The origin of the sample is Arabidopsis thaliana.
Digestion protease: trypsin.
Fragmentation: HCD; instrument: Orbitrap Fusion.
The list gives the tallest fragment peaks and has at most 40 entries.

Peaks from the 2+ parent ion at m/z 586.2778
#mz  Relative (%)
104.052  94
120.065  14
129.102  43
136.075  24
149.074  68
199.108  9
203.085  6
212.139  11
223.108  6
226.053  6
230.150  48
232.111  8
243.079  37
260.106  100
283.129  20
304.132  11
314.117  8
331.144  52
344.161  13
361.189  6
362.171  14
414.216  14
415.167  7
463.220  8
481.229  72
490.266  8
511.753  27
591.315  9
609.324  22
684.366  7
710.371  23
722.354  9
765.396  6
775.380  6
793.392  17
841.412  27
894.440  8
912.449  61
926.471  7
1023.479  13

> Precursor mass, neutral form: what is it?
It comes to 1170.541 Da, via (m/z − 1.00728) × 2.

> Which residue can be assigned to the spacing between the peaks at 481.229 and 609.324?
The residue matching the gap of 128.095 is lysine (K), residue mass 128.095.

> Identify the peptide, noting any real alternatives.
MQAMTKPTYT, 99%

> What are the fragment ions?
{"104.052": "imm. M", "120.065": "y1", "136.075": "imm. Y", "199.108": "int(PT)", "203.085": "int(AM)", "212.139": "int(TK-H2O)", "230.150": "int(TK)", "232.111": "a2", "243.079": "b2-NH3", "260.106": "b2", "283.129": "y2", "304.132": "int(AMT)", "314.117": "b3-NH3", "331.144": "b3", "344.161": "int(PTY-H2O)", "361.189": "int(MTK)", "362.171": "int(PTY)", "463.220": "y4-H2O", "481.229": "y4", "490.266": "int(KPTY)", "511.753": "y9-H2O 2+", "591.315": "y5-H2O", "609.324": "y5", "710.371": "y6", "841.412": "y7", "894.440": "y8-H2O", "912.449": "y8", "1023.479": "y9-NH3"}

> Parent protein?
DExH-box ATP-dependent RNA helicase DExH12 (BRR2A, Q9SYP1), residues 1564 to 1573; the same sequence is also encoded elsewhere (other genes: 8).